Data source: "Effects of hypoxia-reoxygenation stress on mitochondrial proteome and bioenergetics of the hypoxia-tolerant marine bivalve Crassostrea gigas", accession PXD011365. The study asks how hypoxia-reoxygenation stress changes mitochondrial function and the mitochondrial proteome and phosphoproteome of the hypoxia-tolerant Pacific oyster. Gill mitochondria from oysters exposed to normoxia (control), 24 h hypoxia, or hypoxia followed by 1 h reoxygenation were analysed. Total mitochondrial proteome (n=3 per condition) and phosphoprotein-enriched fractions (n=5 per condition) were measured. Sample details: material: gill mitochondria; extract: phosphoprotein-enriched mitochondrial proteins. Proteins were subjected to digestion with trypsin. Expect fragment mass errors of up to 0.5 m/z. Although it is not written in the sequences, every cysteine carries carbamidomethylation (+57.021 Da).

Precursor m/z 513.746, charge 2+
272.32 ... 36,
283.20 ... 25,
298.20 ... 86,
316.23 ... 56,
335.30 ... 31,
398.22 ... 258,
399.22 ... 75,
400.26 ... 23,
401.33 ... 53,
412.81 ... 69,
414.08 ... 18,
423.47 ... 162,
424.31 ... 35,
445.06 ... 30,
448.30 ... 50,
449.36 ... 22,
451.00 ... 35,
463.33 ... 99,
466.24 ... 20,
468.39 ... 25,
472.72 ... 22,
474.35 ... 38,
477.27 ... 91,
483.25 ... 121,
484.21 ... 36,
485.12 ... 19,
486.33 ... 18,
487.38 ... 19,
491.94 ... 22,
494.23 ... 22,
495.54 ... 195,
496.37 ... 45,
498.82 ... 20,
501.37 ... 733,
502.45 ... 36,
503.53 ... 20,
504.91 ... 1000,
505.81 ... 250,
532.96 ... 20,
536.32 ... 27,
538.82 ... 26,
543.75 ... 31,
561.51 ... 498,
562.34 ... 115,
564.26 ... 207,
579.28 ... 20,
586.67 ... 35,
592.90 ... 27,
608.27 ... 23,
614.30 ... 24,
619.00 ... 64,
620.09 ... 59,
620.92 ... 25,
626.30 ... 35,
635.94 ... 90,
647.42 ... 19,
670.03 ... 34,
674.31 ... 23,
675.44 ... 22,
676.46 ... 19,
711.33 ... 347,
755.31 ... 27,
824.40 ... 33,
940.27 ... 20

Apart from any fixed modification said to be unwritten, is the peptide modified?
No, none.

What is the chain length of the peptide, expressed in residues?
It contains 8 residues.

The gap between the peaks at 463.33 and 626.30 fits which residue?
The difference is 162.97, which corresponds to tyrosine (Y), residue mass 163.06.

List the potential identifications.
DSIFYEPR, very high

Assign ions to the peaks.
272.32 [y2], 401.33 [y3], 564.26 [y4], 711.33 [y5], 412.81 [y6^2], 316.23 [b3], 463.33 [b4], 626.30 [b5], 755.31 [b6], 298.20 [b3-H2O], 608.27 [b5-H2O], 504.91 [prec-H2O^2]

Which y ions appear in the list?
y2, y3, y4, y5 and y6.

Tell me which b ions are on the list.
b3, b4, b5 and b6.